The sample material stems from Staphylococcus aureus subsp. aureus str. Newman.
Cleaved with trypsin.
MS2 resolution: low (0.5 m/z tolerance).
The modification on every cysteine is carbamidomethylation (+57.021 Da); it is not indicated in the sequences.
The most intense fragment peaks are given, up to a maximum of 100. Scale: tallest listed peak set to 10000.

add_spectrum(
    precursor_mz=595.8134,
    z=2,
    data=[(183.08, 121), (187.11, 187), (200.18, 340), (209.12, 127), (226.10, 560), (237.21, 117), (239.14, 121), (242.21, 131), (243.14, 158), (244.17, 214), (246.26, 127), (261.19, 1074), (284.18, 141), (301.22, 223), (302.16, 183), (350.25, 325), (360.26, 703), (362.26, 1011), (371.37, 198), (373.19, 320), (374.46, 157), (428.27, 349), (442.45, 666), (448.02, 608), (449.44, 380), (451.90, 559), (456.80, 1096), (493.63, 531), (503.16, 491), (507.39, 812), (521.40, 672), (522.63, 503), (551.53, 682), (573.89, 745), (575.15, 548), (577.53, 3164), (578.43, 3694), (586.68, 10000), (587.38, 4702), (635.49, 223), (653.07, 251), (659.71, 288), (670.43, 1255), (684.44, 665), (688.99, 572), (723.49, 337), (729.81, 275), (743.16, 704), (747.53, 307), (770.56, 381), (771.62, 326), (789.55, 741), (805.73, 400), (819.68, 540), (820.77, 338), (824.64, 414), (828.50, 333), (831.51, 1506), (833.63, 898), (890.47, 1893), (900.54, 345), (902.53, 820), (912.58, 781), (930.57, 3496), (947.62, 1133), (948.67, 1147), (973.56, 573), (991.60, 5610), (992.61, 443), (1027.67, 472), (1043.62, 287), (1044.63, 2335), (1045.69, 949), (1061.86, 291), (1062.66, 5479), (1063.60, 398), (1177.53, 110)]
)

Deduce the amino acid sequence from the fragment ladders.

With m/z 595.8134 and charge 2+, the precursor has a neutral mass of 1189.612 Da.

The y ions, taken from the C-terminus, build up from water plus a proton (19.018):
y2 261.19: +242.17 = a gap (could be E + L/I, or K/Q + N, in either order)
y3 360.26: +99.07 = V
y4 507.39: +147.13 = F
y5 670.43: +163.04 = Y
y6 833.63: +163.20 = Y
y7 890.47: +56.84 = G
y8 991.60: +101.13 = T
y9 1062.66: +71.06 = A
Last y ion to MH+: 127.96 = K/Q

b series, N-terminal end first, starting from the mass of a proton (1.007):
b2 200.18: +199.17 = a gap (could be A + K/Q, in either order)
b3 301.22: +101.04 = T
b5 521.40: +220.18 = a gap (could be G + Y, in either order)
b6 684.44: +163.04 = Y
b7 831.51: +147.07 = F
b8 930.57: +99.06 = V
b9 1044.63: +114.06 = N
Remainder from the last b ion to MH+ minus water: 127.98 = K/Q

Peptide matched to the spectrum: KATGYYFVNK, computed mass 1189.613 Da. These steps cannot tell K from Q.

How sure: high, 99%
Peak assignments:
b2 200.18
y2-NH3 244.17
y2 261.19
b3 301.22
y3 360.26
b8-H2O++ 456.80
y4 507.39
b5 521.40
precursor-H2O++ 586.68
y5 670.43
b6 684.44
b7 831.51
y6 833.63
y7 890.47
a8 902.53
b8-H2O 912.58
b8 930.57
y8-H2O 973.56
y8 991.60
y8 isotope 992.61
b9-NH3 1027.67
b9 1044.63
b9 isotope 1045.69
y9 1062.66
y9 isotope 1063.60